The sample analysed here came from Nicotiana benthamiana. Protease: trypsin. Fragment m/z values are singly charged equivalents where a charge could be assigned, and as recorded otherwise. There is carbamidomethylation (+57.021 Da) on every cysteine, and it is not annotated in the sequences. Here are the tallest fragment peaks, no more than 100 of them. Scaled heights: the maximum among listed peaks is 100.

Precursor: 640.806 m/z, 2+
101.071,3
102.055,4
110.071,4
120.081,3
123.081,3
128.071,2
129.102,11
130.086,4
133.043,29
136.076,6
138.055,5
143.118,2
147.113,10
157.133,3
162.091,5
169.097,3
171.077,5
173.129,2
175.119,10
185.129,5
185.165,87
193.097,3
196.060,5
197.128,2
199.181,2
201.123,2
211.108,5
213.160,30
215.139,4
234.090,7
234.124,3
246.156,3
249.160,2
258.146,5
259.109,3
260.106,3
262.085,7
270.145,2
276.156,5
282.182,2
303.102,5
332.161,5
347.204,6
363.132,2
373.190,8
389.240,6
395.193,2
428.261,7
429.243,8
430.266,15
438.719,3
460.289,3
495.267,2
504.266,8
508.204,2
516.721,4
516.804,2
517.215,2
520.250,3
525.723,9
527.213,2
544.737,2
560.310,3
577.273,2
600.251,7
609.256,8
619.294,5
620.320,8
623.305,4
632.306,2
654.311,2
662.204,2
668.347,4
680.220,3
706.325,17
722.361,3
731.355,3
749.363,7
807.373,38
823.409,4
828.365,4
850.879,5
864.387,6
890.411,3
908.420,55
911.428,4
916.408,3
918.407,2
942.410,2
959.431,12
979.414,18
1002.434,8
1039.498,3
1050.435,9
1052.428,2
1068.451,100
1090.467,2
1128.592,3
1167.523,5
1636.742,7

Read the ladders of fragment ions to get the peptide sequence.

Precursor m/z 640.806, charge 2+, neutral mass 1279.597 Da.

The y ions, taken from the C-terminus, build up from water plus a proton (19.018):
y1 147.113: +128.095 = K
y2 276.156: +129.043 = E
y3 389.240: +113.084 = L/I
y4 504.266: +115.026 = D
y5 619.294: +115.028 = D
y6 706.325: +87.031 = S
y7 807.373: +101.048 = T
y8 908.420: +101.047 = T
y9 1068.451: +160.031 = C(+57.02)
y10 1167.523: +99.072 = V
Delta mass, final y ion to intact peptide (MH+): 113.08 = L/I

For the b series, read from the N-terminus and start from a proton (1.007):
b2 213.160: +212.153 = perhaps L/I + V (order unknown)
b3 373.190: +160.030 = C(+57.02)

The sequence assigned to this spectrum is LVCTTSDDLEK, and its computed mass is 1279.597 Da. The masses do not tell L from I, so that choice is not read from the ladders.

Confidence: very high
Fragment assignments: 1068.451 is y9, 185.165 is a2, 908.420 is y8, 807.373 is y7, 213.160 is b2, 133.043 is C(cam) immonium, 706.325 is y6, 129.102 is y1-H2O, 147.113 is y1, 525.723 is y9-H2O++, 1050.435 is y9-H2O, 373.190 is b3, 504.266 is y4, 262.085 is CT internal, 234.090 is CT-CO internal, 389.240 is y3, 258.146 is y2-H2O, 619.294 is y5, 276.156 is y2, 1167.523 is y10, 130.086 is y1-NH3, 102.055 is E immonium, 890.411 is y8-H2O, 260.106 is VC internal, 363.132 is CTT internal